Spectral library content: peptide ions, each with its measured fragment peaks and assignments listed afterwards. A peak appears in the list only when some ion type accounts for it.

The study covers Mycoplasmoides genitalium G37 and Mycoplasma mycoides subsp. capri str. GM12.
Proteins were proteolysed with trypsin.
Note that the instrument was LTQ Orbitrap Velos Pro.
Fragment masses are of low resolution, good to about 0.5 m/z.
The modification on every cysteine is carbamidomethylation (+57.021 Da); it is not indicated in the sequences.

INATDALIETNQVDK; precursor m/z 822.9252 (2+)
603.34: 234 y5
682.43: 238 b7-17
699.43: 367 b7
704.43: 371 y6
795.51: 307 b8-17
833.51: 835 y7
946.60: 999 y8
1059.69: 456 y9
1130.77: 201 y10
1245.77: 187 y11
1383.86: 182 b13
Estimated confidence: almost certain